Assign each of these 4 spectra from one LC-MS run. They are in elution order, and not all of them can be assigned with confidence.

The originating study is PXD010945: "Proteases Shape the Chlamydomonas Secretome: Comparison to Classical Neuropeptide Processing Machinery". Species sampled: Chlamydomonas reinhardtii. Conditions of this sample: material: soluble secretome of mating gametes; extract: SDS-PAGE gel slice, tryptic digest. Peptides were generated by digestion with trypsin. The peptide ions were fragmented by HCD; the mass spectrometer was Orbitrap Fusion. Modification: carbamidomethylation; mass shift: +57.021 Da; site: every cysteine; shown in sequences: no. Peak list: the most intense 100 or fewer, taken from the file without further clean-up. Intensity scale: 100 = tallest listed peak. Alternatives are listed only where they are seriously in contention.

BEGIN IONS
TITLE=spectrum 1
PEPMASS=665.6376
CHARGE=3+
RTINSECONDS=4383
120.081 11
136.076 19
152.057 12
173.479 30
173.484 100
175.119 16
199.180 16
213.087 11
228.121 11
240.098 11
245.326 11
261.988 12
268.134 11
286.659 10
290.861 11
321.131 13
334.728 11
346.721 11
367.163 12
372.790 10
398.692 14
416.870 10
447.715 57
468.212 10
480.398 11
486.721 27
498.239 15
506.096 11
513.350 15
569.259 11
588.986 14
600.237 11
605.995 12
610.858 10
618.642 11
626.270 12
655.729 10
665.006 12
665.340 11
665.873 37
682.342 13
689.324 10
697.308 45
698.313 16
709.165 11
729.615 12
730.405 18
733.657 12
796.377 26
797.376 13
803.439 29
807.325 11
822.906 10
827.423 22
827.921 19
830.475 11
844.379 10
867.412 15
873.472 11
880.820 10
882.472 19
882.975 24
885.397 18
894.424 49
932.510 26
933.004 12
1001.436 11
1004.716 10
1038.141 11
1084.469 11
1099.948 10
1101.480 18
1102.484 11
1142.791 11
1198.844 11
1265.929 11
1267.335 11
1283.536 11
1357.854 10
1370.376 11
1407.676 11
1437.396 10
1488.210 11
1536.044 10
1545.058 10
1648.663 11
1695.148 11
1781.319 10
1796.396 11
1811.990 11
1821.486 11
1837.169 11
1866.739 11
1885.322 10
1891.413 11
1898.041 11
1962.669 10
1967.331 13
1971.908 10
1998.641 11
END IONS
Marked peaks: 367.163: y3, 468.212: y4, 569.259: y5, 682.342: y6, 894.424: y8, 447.715: y8^2+, 498.239: y9^2+, 1101.480: b10, 120.081: Imm-F, 1102.484: b10 13C
Peptide call: GCAQEHFGITPDLTTM[Dioxidation]GK - 0.30; or something unlisted - 0.70

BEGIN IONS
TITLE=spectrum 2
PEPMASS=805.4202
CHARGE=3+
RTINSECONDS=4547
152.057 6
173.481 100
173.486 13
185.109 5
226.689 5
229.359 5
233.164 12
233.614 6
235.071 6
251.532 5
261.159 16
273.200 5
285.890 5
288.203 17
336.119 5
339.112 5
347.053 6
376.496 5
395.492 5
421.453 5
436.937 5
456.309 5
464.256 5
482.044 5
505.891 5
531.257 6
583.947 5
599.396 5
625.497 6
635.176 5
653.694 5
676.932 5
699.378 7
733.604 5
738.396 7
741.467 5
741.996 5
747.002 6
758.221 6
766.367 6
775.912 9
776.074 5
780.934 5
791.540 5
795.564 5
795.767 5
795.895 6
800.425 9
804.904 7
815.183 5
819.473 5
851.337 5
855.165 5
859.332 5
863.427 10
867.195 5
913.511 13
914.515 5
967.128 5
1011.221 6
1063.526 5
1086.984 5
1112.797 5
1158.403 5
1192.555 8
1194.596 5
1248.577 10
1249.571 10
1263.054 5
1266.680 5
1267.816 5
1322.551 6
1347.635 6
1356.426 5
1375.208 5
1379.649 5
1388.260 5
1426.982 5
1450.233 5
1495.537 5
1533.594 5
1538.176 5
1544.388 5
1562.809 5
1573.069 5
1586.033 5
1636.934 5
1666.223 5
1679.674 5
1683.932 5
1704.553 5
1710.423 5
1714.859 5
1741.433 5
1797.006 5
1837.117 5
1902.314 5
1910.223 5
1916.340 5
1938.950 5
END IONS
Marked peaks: 288.203: y2, 699.378: y6, 800.425: y7, 913.511: y8, 775.912: y14^2+, 863.427: b7, 1714.859: b15, 1063.526: b19^2+, 914.515: y8 13C
Peptide call: YKTNNELPPSDQIITAQPDIR via the M+1 peak - 0.75; or something unlisted - 0.25

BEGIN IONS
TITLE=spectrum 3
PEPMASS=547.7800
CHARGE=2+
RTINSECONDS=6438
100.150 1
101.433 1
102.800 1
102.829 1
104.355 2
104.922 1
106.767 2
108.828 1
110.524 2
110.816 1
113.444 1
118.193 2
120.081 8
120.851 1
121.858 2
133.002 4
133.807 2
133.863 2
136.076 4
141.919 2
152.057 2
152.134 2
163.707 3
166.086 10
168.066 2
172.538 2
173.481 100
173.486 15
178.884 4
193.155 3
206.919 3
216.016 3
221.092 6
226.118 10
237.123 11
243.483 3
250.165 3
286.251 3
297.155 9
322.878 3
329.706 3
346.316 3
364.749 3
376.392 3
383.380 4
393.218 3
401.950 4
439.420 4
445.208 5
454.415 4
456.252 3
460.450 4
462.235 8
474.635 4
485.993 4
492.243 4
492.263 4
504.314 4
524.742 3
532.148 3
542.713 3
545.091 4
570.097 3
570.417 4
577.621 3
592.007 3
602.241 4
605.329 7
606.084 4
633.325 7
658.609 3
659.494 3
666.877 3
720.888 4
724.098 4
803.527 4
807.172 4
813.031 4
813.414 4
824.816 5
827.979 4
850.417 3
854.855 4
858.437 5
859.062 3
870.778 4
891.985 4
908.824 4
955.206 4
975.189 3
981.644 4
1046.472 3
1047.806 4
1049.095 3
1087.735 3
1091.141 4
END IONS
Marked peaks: 166.086: y1, 237.123: y2, 462.235: y4, 221.092: b2, 633.325: b6, 858.437: b8, 445.208: y4-NH3, 605.329: a6, 120.081: Imm-F, 136.076: Imm-Y
Peptide call: YGLGELPQAF - 0.50; or something unlisted - 0.50

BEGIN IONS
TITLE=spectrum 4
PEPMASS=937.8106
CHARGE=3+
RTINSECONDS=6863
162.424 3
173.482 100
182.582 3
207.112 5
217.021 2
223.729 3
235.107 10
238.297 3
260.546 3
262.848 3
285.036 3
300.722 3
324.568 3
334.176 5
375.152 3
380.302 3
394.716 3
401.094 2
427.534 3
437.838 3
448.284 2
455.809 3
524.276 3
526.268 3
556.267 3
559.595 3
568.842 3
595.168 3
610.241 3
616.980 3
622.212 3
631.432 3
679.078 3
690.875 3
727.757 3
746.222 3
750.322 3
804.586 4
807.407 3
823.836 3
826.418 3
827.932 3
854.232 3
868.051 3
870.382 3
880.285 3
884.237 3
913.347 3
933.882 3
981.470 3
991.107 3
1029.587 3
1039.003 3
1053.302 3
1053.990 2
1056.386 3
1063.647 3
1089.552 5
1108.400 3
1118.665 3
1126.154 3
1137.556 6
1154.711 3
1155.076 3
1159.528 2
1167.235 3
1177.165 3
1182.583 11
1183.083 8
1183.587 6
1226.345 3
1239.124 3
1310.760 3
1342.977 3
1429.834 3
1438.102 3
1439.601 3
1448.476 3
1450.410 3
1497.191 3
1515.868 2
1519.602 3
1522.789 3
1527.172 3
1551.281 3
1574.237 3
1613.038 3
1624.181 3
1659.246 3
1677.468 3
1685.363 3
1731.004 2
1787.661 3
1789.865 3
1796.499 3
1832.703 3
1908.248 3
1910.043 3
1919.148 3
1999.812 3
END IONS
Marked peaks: 981.470: y9, 1137.556: y11, 1089.552: y21^2+, 1182.583: y23^2+, 1239.124: y24^2+, 826.418: y24^3+, 235.107: b2, 334.176: b3, 207.112: a2, 1183.083: y23^2+ 13C, 1183.587: y23^2+ 13C2
Peptide call: AYVIGEEGLVEELTAVGVQCVGGPAHR via the M+1 peak - 0.60; or something unlisted - 0.40